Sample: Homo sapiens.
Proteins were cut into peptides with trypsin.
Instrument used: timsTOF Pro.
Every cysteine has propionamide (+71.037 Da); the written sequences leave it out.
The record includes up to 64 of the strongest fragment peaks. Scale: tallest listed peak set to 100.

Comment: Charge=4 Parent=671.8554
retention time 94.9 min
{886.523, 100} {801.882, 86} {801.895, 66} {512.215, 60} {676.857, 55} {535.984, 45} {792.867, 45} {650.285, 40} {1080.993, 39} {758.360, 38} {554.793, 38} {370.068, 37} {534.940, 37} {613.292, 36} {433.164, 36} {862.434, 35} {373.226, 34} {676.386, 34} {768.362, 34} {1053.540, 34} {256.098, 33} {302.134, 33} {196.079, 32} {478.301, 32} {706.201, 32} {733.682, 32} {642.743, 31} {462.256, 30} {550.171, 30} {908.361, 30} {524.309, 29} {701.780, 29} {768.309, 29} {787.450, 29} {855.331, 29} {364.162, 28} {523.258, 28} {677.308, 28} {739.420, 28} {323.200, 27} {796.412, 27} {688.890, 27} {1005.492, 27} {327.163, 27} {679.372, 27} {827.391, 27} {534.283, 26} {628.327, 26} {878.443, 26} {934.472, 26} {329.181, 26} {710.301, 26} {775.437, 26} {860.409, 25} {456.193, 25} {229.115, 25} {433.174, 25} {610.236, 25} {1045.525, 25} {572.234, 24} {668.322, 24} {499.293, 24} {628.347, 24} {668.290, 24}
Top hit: VFGFKPPIPVPEQKDPDPDFSTVK - 90%
Chemical formula: C127H190N28O36 | Intensity explained: 17% | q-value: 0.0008 | Protein match: Glucose 1,6-bisphosphate synthase (PGM2L1, Q6PCE3) | Location: 279-302 | Species: Homo sapiens | Stretches of unproven order: F2-K5, P7-I8, P9-V10, P11-D15, P16-K24
Fragment annotation:
{886.523, 100}(b8) {801.882, 86}(y14++) {801.895, 66}(none) {512.215, 60}(none) {676.857, 55}(none) {535.984, 45}(none) {792.867, 45}(y14-H2O++) {650.285, 40}(none) {1080.993, 39}(none) {758.360, 38}(none) {554.793, 38}(none) {370.068, 37}(none) {534.940, 37}(none) {613.292, 36}(none) {433.164, 36}(none) {862.434, 35}(y23+++) {373.226, 34}(none) {676.386, 34}(b6) {768.362, 34}(none) {1053.540, 34}(y19++) {256.098, 33}(none) {302.134, 33}(none) {196.079, 32}(none) {478.301, 32}(none) {706.201, 32}(none) {733.682, 32}(none) {642.743, 31}(none) {462.256, 30}(none) {550.171, 30}(none) {908.361, 30}(none) {524.309, 29}(none) {701.780, 29}(none) {768.309, 29}(none) {787.450, 29}(none) {855.331, 29}(none) {364.162, 28}(none) {523.258, 28}(none) {677.308, 28}(none) {739.420, 28}(none) {323.200, 27}(none) {796.412, 27}(none) {688.890, 27}(none) {1005.492, 27}(y9) {327.163, 27}(none) {679.372, 27}(none) {827.391, 27}(none) {534.283, 26}(none) {628.327, 26}(none) {878.443, 26}(none) {934.472, 26}(none) {329.181, 26}(none) {710.301, 26}(none) {775.437, 26}(none) {860.409, 25}(none) {456.193, 25}(none) {229.115, 25}(none) {433.174, 25}(none) {610.236, 25}(none) {1045.525, 25}(none) {572.234, 24}(none) {668.322, 24}(none) {499.293, 24}(none) {628.347, 24}(none) {668.290, 24}(none)